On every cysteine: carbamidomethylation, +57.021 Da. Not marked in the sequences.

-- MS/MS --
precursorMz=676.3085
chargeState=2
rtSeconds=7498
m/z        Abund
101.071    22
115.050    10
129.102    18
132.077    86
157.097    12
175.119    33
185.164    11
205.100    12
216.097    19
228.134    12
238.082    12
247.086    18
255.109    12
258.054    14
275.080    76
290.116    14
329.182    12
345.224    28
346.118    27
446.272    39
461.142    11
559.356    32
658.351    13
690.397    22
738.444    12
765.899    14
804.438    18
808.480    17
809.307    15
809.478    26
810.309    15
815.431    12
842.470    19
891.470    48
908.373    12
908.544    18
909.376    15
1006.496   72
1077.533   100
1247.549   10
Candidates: {"NCADSNMLTGLR": 0.99}
Modifications: only the fixed ones
Formula: C52H90N18O20S2
Theoretical neutral mass: 1350.6020 Da
Matched intensity: 54%
Precursor neutral mass: 1350.602 Da
Cleavage: one end was not made by the enzyme
Residues whose order the peaks leave open: N1-C2, G10-L11
Explained peaks:
| m/z | ion |
|---|---|
| 175.119 | y1 |
| 247.086 | a2 |
| 258.054 | b2-NH3 |
| 275.080 | b2 |
| 345.224 | y3 |
| 346.118 | b3 |
| 446.272 | y4 |
| 461.142 | b4 |
| 559.356 | y5 |
| 690.397 | y6 |
| 804.438 | y7 |
| 891.470 | y8 |
| 1006.496 | y9 |
| 1077.533 | y10 |

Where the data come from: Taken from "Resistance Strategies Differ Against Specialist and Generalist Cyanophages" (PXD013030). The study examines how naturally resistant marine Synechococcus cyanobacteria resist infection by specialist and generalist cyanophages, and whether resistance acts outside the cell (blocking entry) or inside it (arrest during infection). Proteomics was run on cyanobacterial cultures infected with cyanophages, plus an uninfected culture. Sample details: organism: Synechococcus; treatment: cyanophage infection. Digestion: trypsin. Spectra from Q Exactive, fragmentation method HCD.